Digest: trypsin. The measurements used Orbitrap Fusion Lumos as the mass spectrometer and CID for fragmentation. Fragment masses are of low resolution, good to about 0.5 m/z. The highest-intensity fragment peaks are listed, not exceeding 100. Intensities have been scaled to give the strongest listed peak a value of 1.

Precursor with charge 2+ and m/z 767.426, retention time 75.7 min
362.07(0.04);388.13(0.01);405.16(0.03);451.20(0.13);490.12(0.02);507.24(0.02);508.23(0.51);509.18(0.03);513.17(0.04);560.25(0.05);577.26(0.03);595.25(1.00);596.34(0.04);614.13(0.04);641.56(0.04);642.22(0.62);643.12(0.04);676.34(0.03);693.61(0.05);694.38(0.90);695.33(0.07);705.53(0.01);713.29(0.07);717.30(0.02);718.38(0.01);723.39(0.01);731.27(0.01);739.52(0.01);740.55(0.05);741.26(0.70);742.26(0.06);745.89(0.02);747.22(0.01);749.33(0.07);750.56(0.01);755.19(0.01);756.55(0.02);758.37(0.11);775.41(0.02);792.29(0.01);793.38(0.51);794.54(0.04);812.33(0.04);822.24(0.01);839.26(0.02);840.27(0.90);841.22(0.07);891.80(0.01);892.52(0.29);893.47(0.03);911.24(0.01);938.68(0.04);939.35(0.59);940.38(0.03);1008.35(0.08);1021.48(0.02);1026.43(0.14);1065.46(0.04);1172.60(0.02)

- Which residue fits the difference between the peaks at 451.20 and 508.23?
  The spacing of 57.03 matches glycine (G), whose residue mass is 57.02.

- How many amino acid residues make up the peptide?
  It has 9 residues.

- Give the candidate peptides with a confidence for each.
  1. [TMTpro]-GC[Trioxidation]EVVVSGK[TMTpro] (strong)

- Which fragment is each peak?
  b1 362.07
y1 451.20
y2 508.23
y2 isotope 509.18
b2 513.17
y3-H2O 577.26
y3 595.25
y3 isotope 596.34
a3 614.13
b3 642.22
b3 isotope 643.12
y4-H2O 676.34
y4 694.38
y4 isotope 695.33
a4 713.29
b4 741.26
b4 isotope 742.26
p-H2O++ 758.37
y5 793.38
y5 isotope 794.54
a5 812.33
b5-H2O 822.24
b5 840.27
b5 isotope 841.22
y6 892.52
y6 isotope 893.47
b6 939.35
b6 isotope 940.38
b7-H2O 1008.35
y7 1021.48
b7 1026.43
b8-H2O 1065.46
y8 1172.60

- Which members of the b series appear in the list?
  b1, b2, b3, b4, b5, b6 and b7.

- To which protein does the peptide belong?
  Small ribosomal subunit protein uS3 (RPS3, P23396), residues 133 to 141.

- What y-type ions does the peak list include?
  y1, y2, y3, y4, y5, y6, y7 and y8.

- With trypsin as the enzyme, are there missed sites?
  Missed sites: 0.